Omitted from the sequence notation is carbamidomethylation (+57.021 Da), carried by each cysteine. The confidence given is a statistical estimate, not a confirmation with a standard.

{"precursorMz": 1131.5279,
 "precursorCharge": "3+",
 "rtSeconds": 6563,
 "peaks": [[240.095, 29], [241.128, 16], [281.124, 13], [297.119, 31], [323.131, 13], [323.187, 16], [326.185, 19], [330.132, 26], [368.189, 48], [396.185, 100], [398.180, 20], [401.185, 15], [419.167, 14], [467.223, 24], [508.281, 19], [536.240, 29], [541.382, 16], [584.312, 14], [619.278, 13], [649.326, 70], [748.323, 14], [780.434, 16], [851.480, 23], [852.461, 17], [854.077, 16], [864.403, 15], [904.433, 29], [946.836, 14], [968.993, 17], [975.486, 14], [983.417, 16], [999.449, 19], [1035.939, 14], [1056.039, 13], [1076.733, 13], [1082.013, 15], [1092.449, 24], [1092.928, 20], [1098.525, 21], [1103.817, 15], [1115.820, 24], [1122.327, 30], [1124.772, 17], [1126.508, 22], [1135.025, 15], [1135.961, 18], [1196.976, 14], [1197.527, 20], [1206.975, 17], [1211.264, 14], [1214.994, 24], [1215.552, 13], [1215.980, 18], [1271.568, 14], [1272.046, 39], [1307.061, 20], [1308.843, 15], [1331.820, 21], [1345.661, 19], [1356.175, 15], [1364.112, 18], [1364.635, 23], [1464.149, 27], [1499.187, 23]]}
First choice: AGPAVASILAIGTSNPSNYFNQAEYADYYFR with a sodium ion in place of a proton (+21.982 Da); the site is not settled, probability 30%; else AMMCIIRHEENGIYLEMRHLSVEDSDDK at M+1, probability 5%
Precursor neutral mass: 3391.562 Da
Marked peaks, taking the likeliest candidate: 851.480 b10; 1092.449 y17(2+); 1135.961 y18(2+); 1214.994 y20(2+); 1271.568 y21(2+); 1307.061 y22(2+); 1499.187 y26(2+)

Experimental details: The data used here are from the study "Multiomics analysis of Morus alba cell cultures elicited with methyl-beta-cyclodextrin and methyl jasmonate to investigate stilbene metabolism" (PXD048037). The material is from Morus alba. Conditions of this sample: material: suspension culture cells; extract: total protein, phenol extraction, tryptic digest; time: 48 h. Enzyme used for proteolysis: trypsin. Mass spectrometer 6550 iFunnel Q-TOF LC/MS, fragmentation CID.